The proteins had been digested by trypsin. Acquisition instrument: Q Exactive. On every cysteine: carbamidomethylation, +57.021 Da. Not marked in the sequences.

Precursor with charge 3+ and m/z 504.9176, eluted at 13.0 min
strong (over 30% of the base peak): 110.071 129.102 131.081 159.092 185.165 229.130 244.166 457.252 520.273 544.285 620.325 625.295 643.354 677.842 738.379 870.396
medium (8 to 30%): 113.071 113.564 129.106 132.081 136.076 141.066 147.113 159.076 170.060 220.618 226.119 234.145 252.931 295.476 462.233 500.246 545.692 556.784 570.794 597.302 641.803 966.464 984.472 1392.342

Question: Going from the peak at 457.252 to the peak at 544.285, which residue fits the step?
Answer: They sit 87.033 apart, and that matches serine (S) (residue mass 87.032).

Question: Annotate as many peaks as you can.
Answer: 457.25 = y4, 229.13 = y4²⁺, 544.29 = y5 +S, 643.35 = y6 +V, 984.47 = y9 +EPD, 570.79 = y10²⁺ +R, 620.33 = y11²⁺ +V, 677.84 = y12²⁺ +D, 159.08 = b2 +GT, 870.40 = b8, 220.62 = y4-NH3²⁺, 966.46 = y9-H2O, 141.07 = b2-H2O, 131.08 = a2, 226.12 = internal PQ, 500.25 = internal DVRE

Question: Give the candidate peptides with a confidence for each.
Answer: GTDVREPDVSPQGR, very strong, 99%